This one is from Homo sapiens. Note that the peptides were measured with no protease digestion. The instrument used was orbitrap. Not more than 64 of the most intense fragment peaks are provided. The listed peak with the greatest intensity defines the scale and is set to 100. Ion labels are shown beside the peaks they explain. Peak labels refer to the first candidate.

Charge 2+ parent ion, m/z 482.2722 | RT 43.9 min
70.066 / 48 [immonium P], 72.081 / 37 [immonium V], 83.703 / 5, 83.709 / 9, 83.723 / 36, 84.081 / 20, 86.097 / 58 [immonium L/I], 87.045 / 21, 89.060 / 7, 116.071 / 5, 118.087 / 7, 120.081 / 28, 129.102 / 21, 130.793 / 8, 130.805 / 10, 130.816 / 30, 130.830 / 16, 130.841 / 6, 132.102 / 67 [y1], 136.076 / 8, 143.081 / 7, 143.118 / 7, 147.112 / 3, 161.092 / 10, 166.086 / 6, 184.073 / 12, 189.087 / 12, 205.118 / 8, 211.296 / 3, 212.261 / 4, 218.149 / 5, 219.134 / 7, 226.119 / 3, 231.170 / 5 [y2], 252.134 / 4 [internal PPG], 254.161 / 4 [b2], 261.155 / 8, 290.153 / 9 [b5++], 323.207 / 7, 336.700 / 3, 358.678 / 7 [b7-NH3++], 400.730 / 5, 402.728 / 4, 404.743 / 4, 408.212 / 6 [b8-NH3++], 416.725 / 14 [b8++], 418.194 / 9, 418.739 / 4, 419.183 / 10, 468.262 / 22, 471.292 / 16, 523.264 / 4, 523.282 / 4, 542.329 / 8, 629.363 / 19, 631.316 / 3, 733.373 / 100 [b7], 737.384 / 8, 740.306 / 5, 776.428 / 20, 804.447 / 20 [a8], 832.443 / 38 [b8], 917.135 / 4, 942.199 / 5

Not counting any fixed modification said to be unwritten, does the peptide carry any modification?
No modification to report.

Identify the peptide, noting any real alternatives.
RPNNPPGVL (prob. 85%)

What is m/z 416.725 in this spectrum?
Peak m/z 416.725 -> b8++: the first 8 residues (RPNNPPGV), charge 2+.

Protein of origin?
Myosin-11 (MYH11, P35749), residues 524 to 532.

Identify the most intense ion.
m/z 733.373 is due to b7, that is, the first 7 residues (RPNNPPG), charge 1+.

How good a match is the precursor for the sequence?
The expected m/z is 482.2722, making the error +0.1 ppm.